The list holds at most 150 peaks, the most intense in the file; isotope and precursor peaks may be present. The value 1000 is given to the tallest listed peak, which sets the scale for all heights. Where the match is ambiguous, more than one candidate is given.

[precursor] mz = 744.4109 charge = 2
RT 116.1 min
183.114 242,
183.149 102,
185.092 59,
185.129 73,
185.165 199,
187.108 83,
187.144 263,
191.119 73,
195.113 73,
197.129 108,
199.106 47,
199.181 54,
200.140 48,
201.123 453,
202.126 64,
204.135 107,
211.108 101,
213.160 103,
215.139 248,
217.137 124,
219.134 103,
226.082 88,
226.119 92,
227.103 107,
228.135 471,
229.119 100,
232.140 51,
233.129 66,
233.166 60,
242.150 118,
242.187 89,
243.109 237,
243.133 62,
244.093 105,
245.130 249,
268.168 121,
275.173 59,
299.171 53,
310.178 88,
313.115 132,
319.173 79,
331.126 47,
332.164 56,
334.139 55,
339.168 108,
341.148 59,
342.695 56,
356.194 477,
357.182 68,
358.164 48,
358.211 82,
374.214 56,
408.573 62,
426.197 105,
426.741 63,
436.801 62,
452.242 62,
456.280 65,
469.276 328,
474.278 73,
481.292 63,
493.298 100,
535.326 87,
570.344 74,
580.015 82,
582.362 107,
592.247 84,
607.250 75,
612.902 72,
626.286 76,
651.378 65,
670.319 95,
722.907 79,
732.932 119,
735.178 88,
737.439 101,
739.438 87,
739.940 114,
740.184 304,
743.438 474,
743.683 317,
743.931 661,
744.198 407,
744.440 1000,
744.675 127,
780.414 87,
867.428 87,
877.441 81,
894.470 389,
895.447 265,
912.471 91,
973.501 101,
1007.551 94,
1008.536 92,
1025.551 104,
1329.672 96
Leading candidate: INQLLNESLMLVT
Match probability: 99%
Precursor mass error: +0.5 ppm
Backbone bonds with an ion: 6 of 12
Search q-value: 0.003
Termini: one end was not made by the enzyme
Annotation: 200.14 a2, 201.12 y2-18, 202.13 y2-18 13C, 211.11 b2-17, 219.13 y2, 228.14 b2, 313.12 NES-18 internal, 331.13 NES internal, 332.16 SLM internal, 339.17 b3-17, 356.19 b3, 469.28 b4, 582.36 b5, 894.47 b8-18, 895.45 b8-17, 912.47 b8, 1007.55 b9-18, 1008.54 b9-17

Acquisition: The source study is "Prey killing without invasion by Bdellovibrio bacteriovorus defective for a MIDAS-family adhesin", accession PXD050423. Recorded for this sample: organism: Escherichia coli prey with Bdellovibrio bacteriovorus predator; strain: B. bacteriovorus HD100 Δbd0875 on E. coli S17-1; material: empty bdelloplasts enriched by Percoll gradient; genotype: predator deletion of bd0875 (MIDAS adhesin). The peptides result from digestion with trypsin. Note that the data were acquired on Q Exactive with HCD fragmentation.